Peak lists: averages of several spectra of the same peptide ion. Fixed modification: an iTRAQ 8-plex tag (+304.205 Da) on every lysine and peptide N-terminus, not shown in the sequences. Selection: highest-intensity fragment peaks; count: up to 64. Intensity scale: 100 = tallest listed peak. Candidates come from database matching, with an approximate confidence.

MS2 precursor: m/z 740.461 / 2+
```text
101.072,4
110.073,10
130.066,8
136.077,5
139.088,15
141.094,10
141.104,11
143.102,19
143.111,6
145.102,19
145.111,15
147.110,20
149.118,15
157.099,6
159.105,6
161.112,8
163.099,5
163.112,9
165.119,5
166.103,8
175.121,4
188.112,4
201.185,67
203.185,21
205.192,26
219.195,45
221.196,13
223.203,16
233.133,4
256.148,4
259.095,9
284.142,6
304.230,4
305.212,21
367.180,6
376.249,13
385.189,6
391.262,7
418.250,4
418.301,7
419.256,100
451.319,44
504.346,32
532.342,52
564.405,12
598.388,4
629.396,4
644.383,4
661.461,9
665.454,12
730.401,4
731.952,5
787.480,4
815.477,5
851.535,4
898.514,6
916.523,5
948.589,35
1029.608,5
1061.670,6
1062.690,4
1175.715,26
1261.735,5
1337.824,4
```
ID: NLPWTLK (confidence 99%)
Mods: only the fixed ones | Formula: C56[13C]14H114N16[15N]2O16 | Protein: Putative glucose-6-phosphate 1-epimerase (yeaD, P39173) | Order not fixed by the main ion series: none
Peak annotations:
451.319 → y1
564.405 → y2
665.454 → y3
851.535 → y4
948.589 → y5
1061.670 → y6
419.256 → b1
532.342 → b2
629.396 → b3
815.477 → b4
916.523 → b5
1029.608 → b6
898.514 → b5-H2O
391.262 → a1
504.346 → a2
787.480 → a4
731.952 → precursor-NH3^2
367.180 → internal PWT-H2O
385.189 → internal PWT
305.212 → tag ion
1062.690 → y6 isotope

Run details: Species sampled: Escherichia coli. These are HCD spectra.